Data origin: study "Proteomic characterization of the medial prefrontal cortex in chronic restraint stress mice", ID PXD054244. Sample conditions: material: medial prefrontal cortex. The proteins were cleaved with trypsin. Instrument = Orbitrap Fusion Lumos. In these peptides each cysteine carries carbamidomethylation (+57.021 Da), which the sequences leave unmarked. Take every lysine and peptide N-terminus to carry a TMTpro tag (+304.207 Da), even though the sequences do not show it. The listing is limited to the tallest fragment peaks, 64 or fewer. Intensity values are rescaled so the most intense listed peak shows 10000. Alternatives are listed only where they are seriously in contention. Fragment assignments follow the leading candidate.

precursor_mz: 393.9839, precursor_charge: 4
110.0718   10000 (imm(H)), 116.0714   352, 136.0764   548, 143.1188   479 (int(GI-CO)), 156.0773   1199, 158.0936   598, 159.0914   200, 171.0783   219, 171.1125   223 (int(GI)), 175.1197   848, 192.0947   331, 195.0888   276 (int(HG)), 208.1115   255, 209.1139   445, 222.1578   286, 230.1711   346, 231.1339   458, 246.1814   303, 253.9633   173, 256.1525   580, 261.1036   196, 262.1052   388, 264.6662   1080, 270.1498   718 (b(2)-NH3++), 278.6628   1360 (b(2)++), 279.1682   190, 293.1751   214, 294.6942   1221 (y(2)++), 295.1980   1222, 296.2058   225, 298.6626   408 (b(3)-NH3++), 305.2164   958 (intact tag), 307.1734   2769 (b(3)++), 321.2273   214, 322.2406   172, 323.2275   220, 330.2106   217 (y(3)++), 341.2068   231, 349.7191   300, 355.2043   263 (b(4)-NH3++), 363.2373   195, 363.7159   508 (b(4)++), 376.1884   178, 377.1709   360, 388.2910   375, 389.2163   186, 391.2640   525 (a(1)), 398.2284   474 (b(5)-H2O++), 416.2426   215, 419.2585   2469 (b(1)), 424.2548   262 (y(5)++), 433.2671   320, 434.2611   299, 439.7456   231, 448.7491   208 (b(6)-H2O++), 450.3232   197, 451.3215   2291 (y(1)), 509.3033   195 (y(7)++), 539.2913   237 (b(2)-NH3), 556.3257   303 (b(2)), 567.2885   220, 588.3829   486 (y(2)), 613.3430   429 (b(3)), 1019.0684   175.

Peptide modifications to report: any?
None.

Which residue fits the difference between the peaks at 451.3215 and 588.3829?
The gap is 137.0614, which matches histidine (H), residue mass 137.0589.

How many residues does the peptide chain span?
The peptide is 9 residues long.

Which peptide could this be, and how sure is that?
1. NHGISTAHK: 99%